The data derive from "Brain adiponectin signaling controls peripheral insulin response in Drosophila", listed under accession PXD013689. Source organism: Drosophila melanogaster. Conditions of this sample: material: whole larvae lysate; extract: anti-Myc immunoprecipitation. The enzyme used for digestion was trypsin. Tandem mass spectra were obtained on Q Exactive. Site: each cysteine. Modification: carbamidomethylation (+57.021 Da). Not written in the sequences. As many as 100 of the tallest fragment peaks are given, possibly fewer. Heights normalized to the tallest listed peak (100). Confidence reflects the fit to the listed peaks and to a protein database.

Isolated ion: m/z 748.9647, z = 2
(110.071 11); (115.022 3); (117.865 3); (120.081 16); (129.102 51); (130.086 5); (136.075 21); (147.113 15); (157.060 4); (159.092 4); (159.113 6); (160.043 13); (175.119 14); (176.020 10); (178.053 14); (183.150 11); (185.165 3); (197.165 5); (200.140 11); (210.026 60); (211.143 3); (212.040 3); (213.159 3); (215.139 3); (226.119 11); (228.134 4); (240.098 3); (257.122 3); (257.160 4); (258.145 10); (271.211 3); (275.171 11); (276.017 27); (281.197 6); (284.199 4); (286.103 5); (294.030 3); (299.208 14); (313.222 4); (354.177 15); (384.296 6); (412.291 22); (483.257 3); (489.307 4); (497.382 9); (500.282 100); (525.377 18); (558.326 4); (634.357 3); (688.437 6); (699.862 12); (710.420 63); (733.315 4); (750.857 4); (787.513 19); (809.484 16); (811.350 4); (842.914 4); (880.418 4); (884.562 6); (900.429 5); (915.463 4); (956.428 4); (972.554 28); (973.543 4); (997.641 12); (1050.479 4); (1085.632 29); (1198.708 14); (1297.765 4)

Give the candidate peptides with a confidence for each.
KAVIIYVPIPQQK
Conf.: firm

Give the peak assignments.
y1	147.113
y2	275.171
y4	500.282
y6	710.420
y7	809.484
y8	972.554
y9	1085.632
y10	1198.708
b2	200.140
b3	299.208
b4	412.291
b5	525.377
b6	688.437
b7	787.513
b8	884.562
b9	997.641
y1-H2O	129.102
y1-NH3	130.086
y2-H2O	257.160
y2-NH3	258.145
y4-NH3	483.257
b3-H2O	281.197
a3	271.211
a4	384.296
a5	497.382
internal PI-CO	183.150
internal VI-CO	185.165
internal PI	211.143
internal VI	213.159
internal PQ	226.119
internal QQ	257.122
internal AVI	284.199
internal PQQ	354.177
internal VIIY	489.307
imm. Y	136.075

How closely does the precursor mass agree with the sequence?
Theoretical m/z 748.9636; mass error +1.5 ppm.

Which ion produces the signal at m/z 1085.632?
For m/z 1085.632, the assignment is y9: the last 9 residues (IYVPIPQQK), charge 1+.

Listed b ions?
b2, b3, b4, b5, b6, b7, b8 and b9.